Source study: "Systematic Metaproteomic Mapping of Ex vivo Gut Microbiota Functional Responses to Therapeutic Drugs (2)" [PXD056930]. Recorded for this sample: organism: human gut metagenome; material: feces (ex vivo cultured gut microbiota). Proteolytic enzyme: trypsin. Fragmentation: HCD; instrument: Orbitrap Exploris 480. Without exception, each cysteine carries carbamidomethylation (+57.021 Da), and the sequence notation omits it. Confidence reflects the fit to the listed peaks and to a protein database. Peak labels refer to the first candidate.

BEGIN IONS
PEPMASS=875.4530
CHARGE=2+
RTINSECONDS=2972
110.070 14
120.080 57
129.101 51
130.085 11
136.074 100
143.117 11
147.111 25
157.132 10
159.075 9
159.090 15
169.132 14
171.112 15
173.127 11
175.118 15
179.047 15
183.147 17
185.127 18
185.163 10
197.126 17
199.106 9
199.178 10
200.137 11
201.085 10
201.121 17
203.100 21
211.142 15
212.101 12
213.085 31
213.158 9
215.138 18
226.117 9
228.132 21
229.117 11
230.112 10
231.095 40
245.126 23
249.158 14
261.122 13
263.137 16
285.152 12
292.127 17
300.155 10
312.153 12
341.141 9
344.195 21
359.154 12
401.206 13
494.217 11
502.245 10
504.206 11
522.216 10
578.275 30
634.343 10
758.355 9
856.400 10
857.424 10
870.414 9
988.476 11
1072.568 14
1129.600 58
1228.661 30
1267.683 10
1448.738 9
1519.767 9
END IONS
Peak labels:
y1 147.111
y9 1072.568
y10 1129.600
y11 1228.661
y13 1448.738
y14 1519.767
b2 231.095
b4 359.154
b5 522.216
y1-H2O 129.101
y1-NH3 130.085
b2-H2O 213.085
b4-H2O 341.141
b5-H2O 504.206
a2 203.100
a5 494.217
int. AGY 292.127
imm. Y 136.074
Peptide call: TEAGYVGEDVENILLK (90%)
Monoisotopic mass: 1748.8832 Da
Mass error: +4.7 ppm
Bonds covered: 7 of 15
Specificity: one end was not made by the enzyme